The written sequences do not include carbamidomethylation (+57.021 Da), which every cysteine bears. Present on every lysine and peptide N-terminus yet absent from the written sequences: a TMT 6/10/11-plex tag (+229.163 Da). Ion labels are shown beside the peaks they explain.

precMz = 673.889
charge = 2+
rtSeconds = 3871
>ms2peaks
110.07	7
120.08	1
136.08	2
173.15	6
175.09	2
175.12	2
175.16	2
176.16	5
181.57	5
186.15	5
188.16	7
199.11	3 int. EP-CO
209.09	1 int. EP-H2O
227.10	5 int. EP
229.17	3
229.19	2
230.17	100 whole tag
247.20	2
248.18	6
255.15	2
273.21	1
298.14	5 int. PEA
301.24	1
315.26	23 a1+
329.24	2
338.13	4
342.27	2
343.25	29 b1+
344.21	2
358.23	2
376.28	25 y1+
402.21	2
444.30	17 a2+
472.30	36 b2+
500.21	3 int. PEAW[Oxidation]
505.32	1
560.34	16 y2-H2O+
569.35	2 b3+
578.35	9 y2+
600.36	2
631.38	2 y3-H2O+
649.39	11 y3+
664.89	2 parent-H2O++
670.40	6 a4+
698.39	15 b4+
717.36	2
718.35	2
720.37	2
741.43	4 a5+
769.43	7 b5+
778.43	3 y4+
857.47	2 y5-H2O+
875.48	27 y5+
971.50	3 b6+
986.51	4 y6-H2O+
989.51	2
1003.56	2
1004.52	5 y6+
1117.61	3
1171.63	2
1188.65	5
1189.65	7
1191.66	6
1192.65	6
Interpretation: LEPEAW[Oxidation]K (prob. 90%)
Mods: oxidation on W6; Monoisotopic mass: 1345.7647 Da; Explained intensity: 76%; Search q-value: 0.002; From protein: Phosphatidylinositol transfer protein alpha isoform (Pitpna, P53810); Position in protein: 129-135; Species: Mus musculus; Order not shown by the fragments: none

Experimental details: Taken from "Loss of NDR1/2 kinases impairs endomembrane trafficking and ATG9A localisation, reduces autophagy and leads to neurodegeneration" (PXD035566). In terms of species, the sample is from Mus musculus. Sample conditions: strain: C57BL/6J background; material: hippocampus; time: postnatal day 20; extract: total proteome (phospho-enrichment flow-through), high-pH reversed-phase fraction; tmt mix: 5 control and 5 Ndr1/2 double knockout hippocampi; fraction: high-pH fraction 4. Proteolytic enzyme: trypsin. MS instrument: Orbitrap Eclipse | fragmentation: HCD.